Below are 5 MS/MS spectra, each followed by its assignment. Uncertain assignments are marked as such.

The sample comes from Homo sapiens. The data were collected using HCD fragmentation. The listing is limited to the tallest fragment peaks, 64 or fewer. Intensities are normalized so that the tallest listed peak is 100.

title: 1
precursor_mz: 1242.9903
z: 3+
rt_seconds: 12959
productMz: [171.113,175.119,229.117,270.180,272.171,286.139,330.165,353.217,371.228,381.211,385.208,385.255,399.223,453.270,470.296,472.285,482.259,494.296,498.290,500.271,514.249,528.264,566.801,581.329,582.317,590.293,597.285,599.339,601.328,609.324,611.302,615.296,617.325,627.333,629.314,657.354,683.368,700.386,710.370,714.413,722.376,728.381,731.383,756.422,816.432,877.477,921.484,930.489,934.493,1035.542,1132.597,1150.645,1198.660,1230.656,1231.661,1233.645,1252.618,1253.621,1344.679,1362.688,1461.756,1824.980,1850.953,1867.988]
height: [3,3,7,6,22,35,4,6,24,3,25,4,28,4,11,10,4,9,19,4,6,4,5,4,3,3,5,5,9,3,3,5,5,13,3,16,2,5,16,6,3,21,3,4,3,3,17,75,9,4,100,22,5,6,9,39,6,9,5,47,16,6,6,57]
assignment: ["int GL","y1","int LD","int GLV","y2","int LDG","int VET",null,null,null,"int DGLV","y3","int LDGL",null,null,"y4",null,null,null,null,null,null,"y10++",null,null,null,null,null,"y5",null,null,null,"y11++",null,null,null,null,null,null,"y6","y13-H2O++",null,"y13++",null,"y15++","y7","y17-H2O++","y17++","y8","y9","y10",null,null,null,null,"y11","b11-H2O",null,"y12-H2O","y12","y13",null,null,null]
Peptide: VQM[Oxidation]MQNPQILAALQERLDGLVETPTGYIESLPR
How sure: 45%
Alternative assignments: VQMM[Oxidation]QNPQILAALQERLDGLVETPTGYIESLPR - 40%

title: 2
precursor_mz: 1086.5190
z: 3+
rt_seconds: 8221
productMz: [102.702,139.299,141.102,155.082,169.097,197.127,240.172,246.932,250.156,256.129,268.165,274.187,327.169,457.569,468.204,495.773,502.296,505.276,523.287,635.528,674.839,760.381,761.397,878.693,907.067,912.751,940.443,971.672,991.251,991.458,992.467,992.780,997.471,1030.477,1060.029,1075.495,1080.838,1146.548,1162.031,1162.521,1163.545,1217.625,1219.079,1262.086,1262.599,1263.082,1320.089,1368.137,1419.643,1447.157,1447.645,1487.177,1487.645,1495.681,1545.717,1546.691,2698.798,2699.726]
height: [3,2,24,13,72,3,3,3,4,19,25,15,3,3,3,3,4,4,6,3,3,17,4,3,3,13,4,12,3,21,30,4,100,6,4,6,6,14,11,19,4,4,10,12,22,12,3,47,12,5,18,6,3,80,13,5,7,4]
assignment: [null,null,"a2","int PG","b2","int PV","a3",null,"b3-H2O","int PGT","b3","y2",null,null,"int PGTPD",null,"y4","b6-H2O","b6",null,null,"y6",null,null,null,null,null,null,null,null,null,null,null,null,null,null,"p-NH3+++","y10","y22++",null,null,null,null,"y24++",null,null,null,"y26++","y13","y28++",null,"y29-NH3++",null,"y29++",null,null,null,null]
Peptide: APVPGTPDSLSSGSSRDVQGTDASLDEELDRV
How sure: 90%
Formula: C133H217N39O56
Calculated monoisotopic mass: 3256.5331 Da
Mass error: +0.6 ppm
Share of listed intensity explained: 53%

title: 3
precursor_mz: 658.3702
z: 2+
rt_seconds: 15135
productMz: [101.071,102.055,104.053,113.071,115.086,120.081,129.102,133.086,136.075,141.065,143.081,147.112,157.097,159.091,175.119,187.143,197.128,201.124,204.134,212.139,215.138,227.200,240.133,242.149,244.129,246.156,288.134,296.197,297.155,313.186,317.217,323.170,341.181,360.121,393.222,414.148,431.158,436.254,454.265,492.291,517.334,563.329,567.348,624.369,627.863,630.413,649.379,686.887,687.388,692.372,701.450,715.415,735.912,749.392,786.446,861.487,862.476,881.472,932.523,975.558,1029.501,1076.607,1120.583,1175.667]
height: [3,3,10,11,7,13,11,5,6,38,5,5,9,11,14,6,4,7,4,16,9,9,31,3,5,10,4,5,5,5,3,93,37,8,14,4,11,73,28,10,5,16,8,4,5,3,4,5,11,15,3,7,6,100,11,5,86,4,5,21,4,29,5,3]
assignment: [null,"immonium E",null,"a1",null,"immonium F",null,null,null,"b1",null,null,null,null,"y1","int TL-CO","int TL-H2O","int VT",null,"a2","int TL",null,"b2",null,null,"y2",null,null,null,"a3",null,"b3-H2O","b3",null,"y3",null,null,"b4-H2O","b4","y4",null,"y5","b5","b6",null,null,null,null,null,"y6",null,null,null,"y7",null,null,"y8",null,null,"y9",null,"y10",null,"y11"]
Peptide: [Carbamyl]-PVTLIGEAVFAR
How sure: 99%
Formula: C60H98N16O17
Calculated monoisotopic mass: 1314.7296 Da
Mass error: -2.8 ppm
Share of listed intensity explained: 76%

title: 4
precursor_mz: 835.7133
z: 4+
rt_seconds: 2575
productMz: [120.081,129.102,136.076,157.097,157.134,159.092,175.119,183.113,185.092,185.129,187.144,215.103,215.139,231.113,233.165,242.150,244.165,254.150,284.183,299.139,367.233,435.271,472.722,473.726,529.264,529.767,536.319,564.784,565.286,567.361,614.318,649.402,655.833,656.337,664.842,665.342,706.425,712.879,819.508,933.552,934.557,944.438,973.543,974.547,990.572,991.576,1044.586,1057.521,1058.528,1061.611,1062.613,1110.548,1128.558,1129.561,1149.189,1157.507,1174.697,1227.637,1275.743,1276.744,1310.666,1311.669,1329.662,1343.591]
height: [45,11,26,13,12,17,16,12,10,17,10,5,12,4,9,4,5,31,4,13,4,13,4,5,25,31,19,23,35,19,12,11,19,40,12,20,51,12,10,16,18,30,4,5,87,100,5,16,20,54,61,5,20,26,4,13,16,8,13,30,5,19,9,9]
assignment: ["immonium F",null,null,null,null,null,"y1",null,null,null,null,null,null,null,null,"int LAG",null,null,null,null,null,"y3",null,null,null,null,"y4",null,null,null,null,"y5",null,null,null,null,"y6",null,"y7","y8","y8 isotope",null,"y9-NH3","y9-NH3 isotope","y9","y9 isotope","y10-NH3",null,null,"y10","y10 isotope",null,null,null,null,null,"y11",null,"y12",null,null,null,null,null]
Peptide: [Carbamyl]-SLPDAKAKSPPTMVDSLLAVTLAGNLGLTFLR
How sure: 90%
Formula: C149H251N39O45S
Calculated monoisotopic mass: 3338.8272 Da
Mass error: -0.9 ppm
Share of listed intensity explained: 44%

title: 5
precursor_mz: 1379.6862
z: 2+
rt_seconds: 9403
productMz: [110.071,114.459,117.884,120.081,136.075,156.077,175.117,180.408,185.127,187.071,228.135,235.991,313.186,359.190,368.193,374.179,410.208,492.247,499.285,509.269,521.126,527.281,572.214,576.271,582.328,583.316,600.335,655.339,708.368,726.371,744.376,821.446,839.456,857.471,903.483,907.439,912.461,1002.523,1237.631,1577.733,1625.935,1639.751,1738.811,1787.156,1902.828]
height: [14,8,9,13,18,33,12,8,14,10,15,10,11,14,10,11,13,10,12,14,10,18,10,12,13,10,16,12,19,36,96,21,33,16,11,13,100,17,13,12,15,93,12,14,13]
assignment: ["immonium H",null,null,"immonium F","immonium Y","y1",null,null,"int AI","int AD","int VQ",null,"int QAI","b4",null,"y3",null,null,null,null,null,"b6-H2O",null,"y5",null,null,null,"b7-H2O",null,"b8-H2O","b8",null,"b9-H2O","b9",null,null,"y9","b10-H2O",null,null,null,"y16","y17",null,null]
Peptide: GSITSVQAIYVPADDLTDPAPATTFAH
How sure: 90%
Formula: C123H188N30O42
Calculated monoisotopic mass: 2757.3497 Da
Mass error: +2.9 ppm
Share of listed intensity explained: 67%